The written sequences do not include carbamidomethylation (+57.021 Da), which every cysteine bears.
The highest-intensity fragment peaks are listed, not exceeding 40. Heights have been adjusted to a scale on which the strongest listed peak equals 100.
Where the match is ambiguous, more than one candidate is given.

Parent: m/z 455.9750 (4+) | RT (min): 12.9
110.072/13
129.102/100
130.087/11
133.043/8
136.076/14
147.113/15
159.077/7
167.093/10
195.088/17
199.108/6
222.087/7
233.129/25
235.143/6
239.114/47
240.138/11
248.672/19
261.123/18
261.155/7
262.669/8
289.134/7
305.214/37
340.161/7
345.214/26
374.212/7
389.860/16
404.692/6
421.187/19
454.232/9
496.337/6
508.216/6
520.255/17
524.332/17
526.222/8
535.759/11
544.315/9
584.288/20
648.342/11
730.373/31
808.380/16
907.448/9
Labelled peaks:
147.113 → y1
261.155 → y2
421.187 → y3
520.255 → y4
648.342 → y5
808.380 → y6
404.692 → y6 2+
907.448 → y7
454.232 → y7 2+
535.759 → y8 2+
584.288 → y9 2+
389.860 → y9 3+
239.114 → b2
340.161 → b3
526.222 → b5
129.102 → y1-H2O
130.087 → y1-NH3
508.216 → b5-H2O
159.077 → internal TG
233.129 → internal PY-CO
261.123 → internal PY
289.134 → internal CK
110.072 → imm. H
133.043 → imm. C(cam)
136.076 → imm. Y
ID: THTGEKPYVCKVCNK (prob. 0.99)
Monoisotopic mass: 1819.8709 Da
Precursor error: -0.0 ppm
Share of listed intensity explained: 66%
Order not fixed by the main ion series: T1-H2, G4-E5

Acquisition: Sample conditions: run type: standard. Dissociation method: HCD. No biological sample was used; the peptides were synthesised.